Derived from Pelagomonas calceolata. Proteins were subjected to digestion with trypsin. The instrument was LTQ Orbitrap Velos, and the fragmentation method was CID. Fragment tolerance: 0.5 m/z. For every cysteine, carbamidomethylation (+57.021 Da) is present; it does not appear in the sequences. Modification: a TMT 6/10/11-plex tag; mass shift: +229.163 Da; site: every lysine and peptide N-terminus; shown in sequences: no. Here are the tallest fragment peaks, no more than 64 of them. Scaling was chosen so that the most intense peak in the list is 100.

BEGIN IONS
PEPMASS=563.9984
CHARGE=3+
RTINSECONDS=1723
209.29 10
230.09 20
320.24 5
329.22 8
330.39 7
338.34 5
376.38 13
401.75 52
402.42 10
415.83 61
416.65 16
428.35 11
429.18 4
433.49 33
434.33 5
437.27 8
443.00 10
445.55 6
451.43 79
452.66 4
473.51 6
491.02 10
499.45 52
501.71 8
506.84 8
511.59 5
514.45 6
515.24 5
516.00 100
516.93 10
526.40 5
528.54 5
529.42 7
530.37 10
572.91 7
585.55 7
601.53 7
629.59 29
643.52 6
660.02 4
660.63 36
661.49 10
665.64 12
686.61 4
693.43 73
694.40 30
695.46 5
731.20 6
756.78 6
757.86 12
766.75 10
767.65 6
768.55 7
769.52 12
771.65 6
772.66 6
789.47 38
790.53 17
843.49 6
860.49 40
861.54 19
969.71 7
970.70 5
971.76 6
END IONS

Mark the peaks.
329.22 (b1+) | 376.38 (y1+) | 415.83 (b5++) | 428.35 (b2+) | 429.18 (b2+ 13C) | 433.49 (y2+) | 434.33 (y2+ 13C) | 451.43 (b6++) | 499.45 (y7++) | 516.00 (b7++) | 529.42 (y3-H2O+) | 530.37 (y3-NH3+) | 629.59 (b9++) | 660.63 (y4+) | 661.49 (y4+ 13C) | 693.43 (b4+) | 694.40 (b4+ 13C) | 789.47 (y5+) | 790.53 (y5+ 13C) | 843.49 (y6-NH3+) | 860.49 (y6+) | 861.54 (y6+ 13C)

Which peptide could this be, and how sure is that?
{"VVQHHAELNGK": "near certain, 99%"}

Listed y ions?
y1, y2, y4, y5, y6 and y7.

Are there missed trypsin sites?
There are none.

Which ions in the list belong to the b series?
b1, b2, b4, b5, b6, b7 and b9.

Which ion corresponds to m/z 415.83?
The annotation at m/z 415.83 is b5++, which stands for the first 5 residues (VVQHH), charge 2+.